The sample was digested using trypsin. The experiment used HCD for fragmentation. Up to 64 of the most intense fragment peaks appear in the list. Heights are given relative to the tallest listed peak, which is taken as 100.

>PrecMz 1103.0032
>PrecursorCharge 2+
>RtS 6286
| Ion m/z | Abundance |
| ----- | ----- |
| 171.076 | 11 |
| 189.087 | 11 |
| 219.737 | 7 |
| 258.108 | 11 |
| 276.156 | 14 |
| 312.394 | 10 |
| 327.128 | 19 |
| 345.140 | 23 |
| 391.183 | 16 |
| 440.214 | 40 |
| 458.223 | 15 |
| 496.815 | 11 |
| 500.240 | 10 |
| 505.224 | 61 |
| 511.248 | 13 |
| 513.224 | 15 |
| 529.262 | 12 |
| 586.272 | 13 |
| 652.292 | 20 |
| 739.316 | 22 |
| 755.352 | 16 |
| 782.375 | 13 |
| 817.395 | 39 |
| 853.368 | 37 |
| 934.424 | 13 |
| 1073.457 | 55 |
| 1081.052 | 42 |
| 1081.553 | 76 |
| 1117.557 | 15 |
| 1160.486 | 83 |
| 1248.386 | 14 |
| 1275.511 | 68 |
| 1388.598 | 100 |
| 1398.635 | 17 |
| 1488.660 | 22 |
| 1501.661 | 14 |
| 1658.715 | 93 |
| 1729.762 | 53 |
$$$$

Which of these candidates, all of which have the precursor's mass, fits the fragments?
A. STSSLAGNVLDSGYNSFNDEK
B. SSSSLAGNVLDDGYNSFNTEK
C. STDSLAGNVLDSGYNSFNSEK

A
Matching the b and y ions to the spectrum gives 14 for A, 2 for B and 2 for C.

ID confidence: 99%
Interpreted peaks:
171.076 → b(2)-H2O
189.087 → b(2)
258.108 → b(3)-H2O
276.156 → y(2)
345.140 → b(4)-H2O
391.183 → y(3)
458.223 → b(5)-H2O
505.224 → y(4)
529.262 → b(6)-H2O
652.292 → y(5)
739.316 → y(6)
817.395 → b(9)
853.368 → y(7)
1073.457 → y(9)
1160.486 → y(10)
1275.511 → y(11)
1388.598 → y(12)
1658.715 → y(15)
1729.762 → y(16)